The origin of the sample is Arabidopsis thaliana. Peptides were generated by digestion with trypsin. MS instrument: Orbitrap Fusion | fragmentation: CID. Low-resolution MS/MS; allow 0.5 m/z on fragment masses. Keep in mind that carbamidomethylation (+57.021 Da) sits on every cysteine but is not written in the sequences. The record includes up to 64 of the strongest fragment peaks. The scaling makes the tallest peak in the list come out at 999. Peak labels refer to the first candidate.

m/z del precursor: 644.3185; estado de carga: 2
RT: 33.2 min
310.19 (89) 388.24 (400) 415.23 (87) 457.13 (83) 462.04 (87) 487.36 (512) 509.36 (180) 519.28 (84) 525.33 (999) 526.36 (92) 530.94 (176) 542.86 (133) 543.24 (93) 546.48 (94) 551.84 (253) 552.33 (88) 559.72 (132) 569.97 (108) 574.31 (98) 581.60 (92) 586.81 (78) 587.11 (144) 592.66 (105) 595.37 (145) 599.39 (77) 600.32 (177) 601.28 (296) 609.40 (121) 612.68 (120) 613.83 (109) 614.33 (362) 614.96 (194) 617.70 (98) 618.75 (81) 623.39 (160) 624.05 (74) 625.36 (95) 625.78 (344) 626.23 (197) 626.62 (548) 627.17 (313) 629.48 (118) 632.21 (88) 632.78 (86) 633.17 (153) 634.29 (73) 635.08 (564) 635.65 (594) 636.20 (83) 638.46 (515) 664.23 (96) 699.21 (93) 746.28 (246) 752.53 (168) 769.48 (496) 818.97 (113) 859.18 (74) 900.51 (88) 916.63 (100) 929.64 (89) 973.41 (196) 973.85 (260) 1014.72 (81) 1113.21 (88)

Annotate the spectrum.
- y3, 388.24
- y4, 525.33
- y5, 638.46
- y6, 769.48
- y7, 916.63
- y8, 973.41
- y8(2+), 487.36
- y9(2+), 551.84
- b5, 519.28
- b8, 900.51
- b6-H2O, 632.21
- prec-H2O(2+), 635.65
- y4 iso1, 526.36

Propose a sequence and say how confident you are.
ANEGFMIHNVR 99%

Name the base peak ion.
m/z 525.33 corresponds to y4, i.e. the last 4 residues (HNVR), charge 1+.